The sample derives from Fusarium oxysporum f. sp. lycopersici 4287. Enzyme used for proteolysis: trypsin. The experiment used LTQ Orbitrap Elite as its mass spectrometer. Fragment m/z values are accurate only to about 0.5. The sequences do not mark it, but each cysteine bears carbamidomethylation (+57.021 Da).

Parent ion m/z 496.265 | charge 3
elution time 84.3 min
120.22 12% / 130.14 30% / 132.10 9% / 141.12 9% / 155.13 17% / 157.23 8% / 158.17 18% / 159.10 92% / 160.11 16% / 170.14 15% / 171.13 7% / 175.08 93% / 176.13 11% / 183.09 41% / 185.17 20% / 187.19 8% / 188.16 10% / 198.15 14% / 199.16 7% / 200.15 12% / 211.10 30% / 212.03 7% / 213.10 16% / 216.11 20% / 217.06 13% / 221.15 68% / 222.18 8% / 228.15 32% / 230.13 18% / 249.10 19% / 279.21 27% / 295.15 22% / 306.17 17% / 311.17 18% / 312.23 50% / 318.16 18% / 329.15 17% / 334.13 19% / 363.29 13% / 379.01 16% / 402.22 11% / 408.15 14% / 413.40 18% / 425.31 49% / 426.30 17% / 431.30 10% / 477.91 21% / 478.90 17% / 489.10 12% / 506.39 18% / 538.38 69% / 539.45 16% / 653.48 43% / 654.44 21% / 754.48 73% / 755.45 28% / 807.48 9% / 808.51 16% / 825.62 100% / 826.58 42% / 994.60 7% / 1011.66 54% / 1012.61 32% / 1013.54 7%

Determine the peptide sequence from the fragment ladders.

The precursor at m/z 496.265 with charge 3+ has a neutral mass of 1485.773 Da.

y series from the C-terminal end, starting value H2O + H+ (19.018):
y1 175.08: +156.06 = R
y2 312.23: +137.15 = H
y3 425.31: +113.08 = L/I
y4 538.38: +113.07 = L/I
y5 653.48: +115.10 = D
y6 754.48: +101.00 = T
y7 825.62: +71.14 = A
y8 1011.66: +186.04 = W
The whole peptide (MH+) lies 475.12 above the last y ion, matching an unassigned stretch

Beginning at a proton (1.007), read the b ions from the N-terminus:
b2 228.15: +227.14 = a gap consistent with A + R, or K/Q + V, or L/I + N
b3 329.15: +101.00 = T

From b 329.15, y 1011.66 and the neutral mass: 146.98 = F

Combined: <gap 227.14>TFWATDLLHR. These steps give only the mass of each gap. L stands for leucine or isoleucine, which have the same mass.

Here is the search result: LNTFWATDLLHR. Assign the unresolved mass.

LN accounts for the 227.14 gap (calc. 227.127).
Total: 1485.773 Da calculated, 1485.773 Da from the precursor.

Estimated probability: 99%
Fragment annotation:
mz,ion
120.22,F immonium
158.17,y1-NH3
159.10,W immonium
175.08,y1
200.15,a2
228.15,b2
295.15,y2-NH3
311.17,b3-H2O
312.23,y2
329.15,b3
413.40,y7^2+
425.31,y3
426.30,y3 M+1
506.39,y8^2+
538.38,y4
539.45,y4 M+1
653.48,y5
654.44,y5 M+1
754.48,y6
755.45,y6 M+1
807.48,y7-H2O
808.51,y7-NH3
825.62,y7
826.58,y7 M+1
994.60,y8-NH3
1011.66,y8
1012.61,y8 M+1